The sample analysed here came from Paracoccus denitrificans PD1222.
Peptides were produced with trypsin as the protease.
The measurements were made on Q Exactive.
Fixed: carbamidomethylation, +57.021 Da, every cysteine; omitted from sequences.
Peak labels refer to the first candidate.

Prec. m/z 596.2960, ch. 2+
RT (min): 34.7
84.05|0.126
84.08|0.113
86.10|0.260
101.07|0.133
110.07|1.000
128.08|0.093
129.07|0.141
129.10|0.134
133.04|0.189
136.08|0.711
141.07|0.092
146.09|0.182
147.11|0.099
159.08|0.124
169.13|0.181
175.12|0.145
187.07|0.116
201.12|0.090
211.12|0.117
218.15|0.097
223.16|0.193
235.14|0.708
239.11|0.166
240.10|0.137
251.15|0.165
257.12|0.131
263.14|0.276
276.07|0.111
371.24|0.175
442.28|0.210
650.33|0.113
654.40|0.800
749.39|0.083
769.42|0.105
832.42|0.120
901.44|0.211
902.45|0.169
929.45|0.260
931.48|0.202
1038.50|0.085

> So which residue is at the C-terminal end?
Arginine, R.

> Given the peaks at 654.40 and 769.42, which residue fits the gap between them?
The separation is 115.02, consistent with aspartate (D) at residue mass 115.03.

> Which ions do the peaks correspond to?
175.12 -> y1, 371.24 -> y3, 654.40 -> y6, 769.42 -> y7, 929.45 -> y8, 263.14 -> b2, 235.14 -> a2, 133.04 -> imm C(cam), 136.08 -> imm Y

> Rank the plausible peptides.
VYCDPSVPVR, very strong, 99%